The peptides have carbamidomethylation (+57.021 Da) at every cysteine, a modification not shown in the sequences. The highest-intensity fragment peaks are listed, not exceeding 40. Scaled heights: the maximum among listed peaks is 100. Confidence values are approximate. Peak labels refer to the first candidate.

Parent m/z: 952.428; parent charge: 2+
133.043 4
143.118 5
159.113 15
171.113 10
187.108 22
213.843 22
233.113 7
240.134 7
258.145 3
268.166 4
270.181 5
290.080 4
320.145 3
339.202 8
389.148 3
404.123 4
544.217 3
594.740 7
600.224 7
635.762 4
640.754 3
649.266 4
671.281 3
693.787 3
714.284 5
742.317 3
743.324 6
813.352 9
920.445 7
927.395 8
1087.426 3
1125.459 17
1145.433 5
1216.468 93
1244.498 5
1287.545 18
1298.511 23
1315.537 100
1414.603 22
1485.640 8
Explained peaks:
- y2, 233.113
- y3, 320.145
- b6, 714.284
- b7, 813.352
- b8, 927.395
- b9, 1087.426
- b9 2+, 544.217
- b10, 1216.468
- b11, 1315.537
- b12, 1414.603
- b13, 1485.640
- b13 2+, 743.324
- b10-NH3 2+, 600.224
- b11-NH3, 1298.511
- b11-H2O 2+, 649.266
- a11, 1287.545
- int(VA-CO), 143.118
- int(VS-CO), 159.113
- int(VA), 171.113
- int(VS), 187.108
- int(AVS-H2O), 240.134
- int(AVS), 258.145
- int(VVA), 270.181
- int(CE), 290.080
- int(CEV), 389.148
- int(NCE), 404.123
- immonium C(cam), 133.043
Best hit: ANEFHDVNCEVVAVSVD 99%
Modified residues: only the fixed ones
Formula: C80H122N22O30S
Explained intensity: 82%
Neutral mass: 1902.841 Da
Peptide ends: one end was not made by the enzyme
Order taken from the database: A1-D6, V16-D17

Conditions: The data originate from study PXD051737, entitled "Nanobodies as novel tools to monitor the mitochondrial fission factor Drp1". Biological source: Homo sapiens. Conditions of this sample: strain: U2OS; material: cell lysate pull-down (bound fraction); extract: nanotrap immunoprecipitation. Protein cleavage by trypsin. The data come from Q Exactive HF. Peaks come from MaxQuant's processed lists, in which most multiply charged fragments are given as 1+.